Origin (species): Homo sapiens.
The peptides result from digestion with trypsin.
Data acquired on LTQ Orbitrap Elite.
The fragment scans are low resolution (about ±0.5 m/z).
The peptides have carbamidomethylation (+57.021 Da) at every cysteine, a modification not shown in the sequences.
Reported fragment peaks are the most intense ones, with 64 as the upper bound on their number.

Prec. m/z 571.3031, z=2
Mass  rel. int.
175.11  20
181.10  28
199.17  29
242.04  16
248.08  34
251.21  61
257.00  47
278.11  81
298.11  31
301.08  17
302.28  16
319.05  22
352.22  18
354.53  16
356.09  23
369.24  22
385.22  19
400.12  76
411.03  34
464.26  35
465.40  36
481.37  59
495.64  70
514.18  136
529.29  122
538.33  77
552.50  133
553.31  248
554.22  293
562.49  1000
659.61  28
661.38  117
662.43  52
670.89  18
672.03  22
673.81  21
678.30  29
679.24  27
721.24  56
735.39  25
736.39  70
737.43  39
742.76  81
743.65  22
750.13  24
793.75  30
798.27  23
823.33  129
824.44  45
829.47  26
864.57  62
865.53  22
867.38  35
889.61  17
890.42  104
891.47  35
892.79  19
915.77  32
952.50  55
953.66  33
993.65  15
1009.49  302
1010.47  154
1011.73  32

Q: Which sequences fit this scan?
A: K(+4)GESGQSWPR(+6) (99%)

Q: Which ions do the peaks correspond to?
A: y1 at 181.10, y2 at 278.11, y3 at 464.26, p-H2O(2+) at 562.49, b7-NH3 or y5-H2O at 661.38, b7 at 678.30, y6 at 736.39, y6 iso1 at 737.43, y7 at 823.33, y7 iso1 at 824.44, b8 at 864.57, b8 iso1 at 865.53, y8 at 952.50, y8 iso1 at 953.66, y9 at 1009.49, y9 iso1 at 1010.47